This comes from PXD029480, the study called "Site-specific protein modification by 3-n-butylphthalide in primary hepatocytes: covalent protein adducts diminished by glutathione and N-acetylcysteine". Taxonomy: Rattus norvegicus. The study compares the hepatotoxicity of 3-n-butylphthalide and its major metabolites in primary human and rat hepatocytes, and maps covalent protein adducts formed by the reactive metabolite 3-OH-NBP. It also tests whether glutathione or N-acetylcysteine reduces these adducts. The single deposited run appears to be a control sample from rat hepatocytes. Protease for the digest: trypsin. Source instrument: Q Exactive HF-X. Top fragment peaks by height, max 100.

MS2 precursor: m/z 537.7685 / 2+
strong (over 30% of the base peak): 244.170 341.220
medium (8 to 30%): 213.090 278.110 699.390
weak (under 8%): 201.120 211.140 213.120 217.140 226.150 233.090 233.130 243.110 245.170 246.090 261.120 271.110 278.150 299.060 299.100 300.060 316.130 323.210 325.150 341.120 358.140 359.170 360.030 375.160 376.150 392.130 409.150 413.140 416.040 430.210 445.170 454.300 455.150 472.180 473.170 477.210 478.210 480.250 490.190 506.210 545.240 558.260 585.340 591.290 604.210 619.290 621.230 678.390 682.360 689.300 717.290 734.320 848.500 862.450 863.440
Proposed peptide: DPYNMLPPK
Conf.: high
Mods: none; Chemical formula: C49H75N11O14S; Precursor error: +0.8 ppm; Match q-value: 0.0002; Source protein: Cytochrome c oxidase subunit 5B, mitochondrial (Cox5b, P12075); Protein's organism: Rattus norvegicus; Cleavage: one end was not made by the enzyme; Order not shown by the fragments: P8-K9
Assignments: 213.09 (b2), 244.17 (y2), 246.09 (internal-NM), 323.21 (y3-H2O), 341.22 (y3), 358.14 (b3-H2O), 376.15 (b3), 454.30 (y4), 472.18 (b4-H2O), 473.17 (b4-NH3), 480.25 (y8 2+), 490.19 (b4), 506.21 (internal-PYNM), 585.34 (y5), 604.21 (b5-NH3), 619.29 (internal-PYNML), 621.23 (b5), 682.36 (y6-NH3), 699.39 (y6), 717.29 (b6-NH3), 734.32 (b6), 862.45 (y7)